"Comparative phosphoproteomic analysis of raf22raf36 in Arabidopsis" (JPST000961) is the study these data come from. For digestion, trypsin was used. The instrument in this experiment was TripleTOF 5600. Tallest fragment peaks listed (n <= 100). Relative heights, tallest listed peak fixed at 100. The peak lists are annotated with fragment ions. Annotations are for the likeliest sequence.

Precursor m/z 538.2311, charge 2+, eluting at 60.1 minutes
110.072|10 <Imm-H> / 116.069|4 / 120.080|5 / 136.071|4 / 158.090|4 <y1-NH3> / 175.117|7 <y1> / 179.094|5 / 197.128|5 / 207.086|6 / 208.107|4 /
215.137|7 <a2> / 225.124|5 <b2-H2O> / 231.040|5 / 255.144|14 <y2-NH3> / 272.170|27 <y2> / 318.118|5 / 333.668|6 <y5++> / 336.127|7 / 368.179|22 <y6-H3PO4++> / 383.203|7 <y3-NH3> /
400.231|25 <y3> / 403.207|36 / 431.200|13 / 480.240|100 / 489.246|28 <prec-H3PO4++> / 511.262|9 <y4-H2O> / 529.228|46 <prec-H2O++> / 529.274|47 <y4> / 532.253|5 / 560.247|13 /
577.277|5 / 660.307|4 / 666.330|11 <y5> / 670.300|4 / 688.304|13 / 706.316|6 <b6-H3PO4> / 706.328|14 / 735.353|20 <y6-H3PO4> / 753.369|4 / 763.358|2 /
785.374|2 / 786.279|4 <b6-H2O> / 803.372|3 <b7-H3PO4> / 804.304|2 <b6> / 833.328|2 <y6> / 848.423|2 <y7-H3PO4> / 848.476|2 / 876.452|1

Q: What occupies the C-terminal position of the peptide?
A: Arginine (R)

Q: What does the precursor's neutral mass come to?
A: 1074.448 Da. Working: subtract the proton mass 1.00728 from the m/z, then multiply by 2.

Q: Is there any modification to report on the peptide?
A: Yes, it has phosphorylation on S3.

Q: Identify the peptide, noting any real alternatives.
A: ELS[Phospho]HEQPR (near certain, 99%)

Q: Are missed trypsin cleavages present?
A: None.